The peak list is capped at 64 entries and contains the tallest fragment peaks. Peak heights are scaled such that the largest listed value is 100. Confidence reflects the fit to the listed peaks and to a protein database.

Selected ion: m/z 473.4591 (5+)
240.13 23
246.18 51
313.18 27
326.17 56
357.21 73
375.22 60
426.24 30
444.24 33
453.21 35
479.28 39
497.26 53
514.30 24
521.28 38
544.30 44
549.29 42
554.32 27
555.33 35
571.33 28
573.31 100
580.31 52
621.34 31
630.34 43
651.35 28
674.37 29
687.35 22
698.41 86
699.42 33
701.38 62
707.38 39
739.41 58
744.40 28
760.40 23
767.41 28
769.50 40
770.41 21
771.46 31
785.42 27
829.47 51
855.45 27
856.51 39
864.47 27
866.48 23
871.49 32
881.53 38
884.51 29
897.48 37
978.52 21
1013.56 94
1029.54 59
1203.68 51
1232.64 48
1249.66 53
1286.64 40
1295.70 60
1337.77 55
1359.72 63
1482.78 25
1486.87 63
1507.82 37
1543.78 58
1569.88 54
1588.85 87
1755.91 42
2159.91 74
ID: SPKKKESVEKAM(ox)KTTTTPEVK
Confidence: 0.99
Competing matches: none in contention
Modifications: oxidation on M12 | Formula: C101H179N27O35S | Mass error: -7.9 ppm | Explained intensity: 38% | Bond coverage: 13 of 20 | Source protein: Microtubule-associated protein 1B (Map1b, P15205) | Protein positions: 2282-2302 | Taxon: Rattus norvegicus | Precursor neutral mass: 2362.259 Da | Residues whose order the peaks leave open: S1-K3, K4-E6, A11-M12, T17-P18, V20-K21
Ion assignments: 246.18 [y2]; 375.22 [y3]; 573.31 [y5]; 674.37 [y6]; 313.18 [b3]; 698.41 [b6]; 785.42 [b7]; 884.51 [b8]; 1013.56 [b9]; 571.33 [b10^2]; 1359.72 [b12]; 744.40 [b13^2]; 1588.85 [b14]; 357.21 [y3-18]; 555.33 [y5-18]; 767.41 [b7-18]; 866.48 [b8-18]; 1295.70 [b12-64]; 856.51 [a8]; 326.17 [internal PEV]; 444.24 [internal KESV]

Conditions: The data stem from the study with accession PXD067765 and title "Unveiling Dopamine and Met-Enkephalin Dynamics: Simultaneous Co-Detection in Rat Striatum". The sample was obtained from Rattus norvegicus. Sample details: material: striatal slice releasate; extract: C18 microbead capture. Take into account that no protease digestion was applied to these peptides. Instrument used: timsTOF Pro 2.